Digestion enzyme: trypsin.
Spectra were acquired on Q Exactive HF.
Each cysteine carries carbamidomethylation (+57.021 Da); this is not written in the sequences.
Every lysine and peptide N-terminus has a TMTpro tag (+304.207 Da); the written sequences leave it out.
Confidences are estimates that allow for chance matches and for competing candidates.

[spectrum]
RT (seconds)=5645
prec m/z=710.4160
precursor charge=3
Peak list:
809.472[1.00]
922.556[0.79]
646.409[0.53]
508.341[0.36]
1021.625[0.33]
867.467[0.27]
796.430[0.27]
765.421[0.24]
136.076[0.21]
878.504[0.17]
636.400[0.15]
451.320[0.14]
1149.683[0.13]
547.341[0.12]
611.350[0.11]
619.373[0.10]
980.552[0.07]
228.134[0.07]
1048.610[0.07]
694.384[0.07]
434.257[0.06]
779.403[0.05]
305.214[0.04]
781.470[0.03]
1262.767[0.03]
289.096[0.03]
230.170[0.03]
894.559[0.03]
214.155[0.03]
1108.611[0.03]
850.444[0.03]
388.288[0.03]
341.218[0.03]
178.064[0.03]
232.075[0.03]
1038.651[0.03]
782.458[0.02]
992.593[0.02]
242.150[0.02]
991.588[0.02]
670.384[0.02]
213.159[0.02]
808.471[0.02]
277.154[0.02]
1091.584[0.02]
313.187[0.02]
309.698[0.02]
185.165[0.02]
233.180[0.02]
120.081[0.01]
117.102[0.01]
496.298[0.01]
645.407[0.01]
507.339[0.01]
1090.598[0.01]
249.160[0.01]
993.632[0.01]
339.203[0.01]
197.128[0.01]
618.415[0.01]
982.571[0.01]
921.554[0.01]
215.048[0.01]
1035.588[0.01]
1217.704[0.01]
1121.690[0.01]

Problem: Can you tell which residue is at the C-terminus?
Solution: Residue: lysine (K).

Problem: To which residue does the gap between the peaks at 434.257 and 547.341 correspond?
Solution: The spacing of 113.084 matches leucine or isoleucine (L/I), whose residue mass is 113.084.

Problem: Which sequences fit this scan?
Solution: ELVYLVQIACQGK, confident

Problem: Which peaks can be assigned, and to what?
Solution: y1+ = 451.320; y2+ = 508.341; y3+ = 636.400; y4+ = 796.430; y5+ = 867.467; y6+ = 980.552; y7+ = 1108.611; b1+ = 434.257; b2+ = 547.341; b3+ = 646.409; b4+ = 809.472; b5+ = 922.556; b6+ = 1021.625; b7+ = 1149.683; b8+ = 1262.767; y3-NH3+ = 619.373; y4-NH3+ = 779.403; y5-NH3+ = 850.444; y7-NH3+ = 1091.584; a3+ = 618.415; a5+ = 894.559; a6+ = 993.632; a7+ = 1121.690; internal LV-CO = 185.165; internal LV = 213.159; internal QI-CO = 214.155; internal VQ = 228.134; internal AC = 232.075; internal QI = 242.150; internal YL-CO = 249.160; internal YL = 277.154; internal CQ = 289.096; internal QIA = 313.187; internal LVQ = 341.218; immonium Y = 136.076; tag ion = 305.214

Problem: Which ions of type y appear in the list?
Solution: y1, y2, y3, y4, y5, y6 and y7.

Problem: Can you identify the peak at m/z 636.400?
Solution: m/z 636.400 is assigned as y3+, that is, the last 3 residues (QGK), charge 1+.